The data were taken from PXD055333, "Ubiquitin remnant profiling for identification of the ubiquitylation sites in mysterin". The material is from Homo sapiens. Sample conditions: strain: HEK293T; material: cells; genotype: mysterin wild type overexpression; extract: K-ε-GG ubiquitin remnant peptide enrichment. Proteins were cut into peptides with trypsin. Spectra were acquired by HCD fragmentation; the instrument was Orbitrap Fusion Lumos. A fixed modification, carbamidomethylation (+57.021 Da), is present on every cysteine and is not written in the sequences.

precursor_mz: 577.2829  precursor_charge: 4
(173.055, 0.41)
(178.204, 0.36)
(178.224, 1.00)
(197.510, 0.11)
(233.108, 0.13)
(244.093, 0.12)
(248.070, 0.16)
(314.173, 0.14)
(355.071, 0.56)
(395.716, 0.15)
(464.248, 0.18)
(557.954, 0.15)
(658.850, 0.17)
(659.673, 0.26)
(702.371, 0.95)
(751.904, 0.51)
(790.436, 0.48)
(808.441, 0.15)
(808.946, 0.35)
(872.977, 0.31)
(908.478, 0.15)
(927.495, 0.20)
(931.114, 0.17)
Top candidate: DGASCAELVSFK(gg)HPHVANPR (near certain)
Modifications: a diglycine remnant of ubiquitin on K12; Molecular formula: C98H152N32O31S; Bonds covered: 10 of 19; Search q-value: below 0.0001; Organism: Homo sapiens; Observed mass: 2305.102 Da
Fragment matches:
ion	m/z
b2	173.055
b3	244.093
int. SC	248.070
int. AEL	314.173
y7++	395.716
y8++	464.248
y10++	658.850
y11++	702.371
y12++	751.904
y7	790.436
y13++	808.441
y14++	872.977
y15++	908.478
y8	927.495